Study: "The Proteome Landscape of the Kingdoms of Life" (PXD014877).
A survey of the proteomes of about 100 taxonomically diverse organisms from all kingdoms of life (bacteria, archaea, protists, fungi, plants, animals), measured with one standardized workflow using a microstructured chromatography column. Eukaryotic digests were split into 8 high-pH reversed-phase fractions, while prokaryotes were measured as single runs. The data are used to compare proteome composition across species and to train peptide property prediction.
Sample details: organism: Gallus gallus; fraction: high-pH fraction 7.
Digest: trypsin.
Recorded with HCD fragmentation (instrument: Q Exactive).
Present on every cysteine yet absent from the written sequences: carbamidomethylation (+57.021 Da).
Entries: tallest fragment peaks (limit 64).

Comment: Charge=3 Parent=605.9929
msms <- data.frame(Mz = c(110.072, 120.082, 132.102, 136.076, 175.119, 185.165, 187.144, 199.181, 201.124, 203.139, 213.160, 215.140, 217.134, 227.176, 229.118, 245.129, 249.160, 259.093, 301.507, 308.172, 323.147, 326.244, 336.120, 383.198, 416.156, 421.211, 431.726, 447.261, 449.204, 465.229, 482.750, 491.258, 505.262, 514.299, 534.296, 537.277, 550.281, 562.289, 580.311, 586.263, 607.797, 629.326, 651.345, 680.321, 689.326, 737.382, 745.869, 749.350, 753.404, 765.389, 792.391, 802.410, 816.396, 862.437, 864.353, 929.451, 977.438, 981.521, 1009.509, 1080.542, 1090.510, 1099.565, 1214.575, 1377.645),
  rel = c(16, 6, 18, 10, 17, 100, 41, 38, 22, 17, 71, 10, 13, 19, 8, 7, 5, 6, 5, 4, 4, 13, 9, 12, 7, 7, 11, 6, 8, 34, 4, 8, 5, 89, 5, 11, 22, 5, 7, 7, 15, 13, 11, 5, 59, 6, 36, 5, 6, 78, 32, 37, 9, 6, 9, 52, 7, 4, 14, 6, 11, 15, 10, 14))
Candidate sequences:
1. VLLIYDGIHYDPLER (0.99)
Elemental formula: C85H130N20O24 | Calculated monoisotopic mass: 1814.9567 Da | Precursor error: +0.1 ppm | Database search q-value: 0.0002 | Taxon: Gallus gallus | Order taken from the database: V1-L2, G7-I8, P12-E14
Peak labels:
y1 +R 175.119
y4 +PLE 514.299
y5 +D 629.326
y6 +Y 792.391
y7 +H 929.451
y7++ 465.229
y9++ +GI 550.281
y10 +D 1214.575
y10++ 607.797
y11 +Y 1377.645
y11++ 689.326
y12++ +I 745.869
y13++ +L 802.410
b2 +VL 213.160
b3 +L 326.244
y11-H2O++ 680.321
a2 185.165
int(LL-CO) 199.181
int(LL) 227.176
int(GIH) 308.172
int(YDG) 336.120
int(HYD) 416.156
int(IYDG) 449.204
imm(H) 110.072
imm(Y) 136.076
Likely interfering peptide: DITIHANPFAL, 2+, precursor 606.33. Ions: y1 132.102, y2 203.139, b2 229.118, y4 447.261, b5 580.311, b6 651.345, b7 765.389, b8 862.437, b9 1009.509, b10 1080.542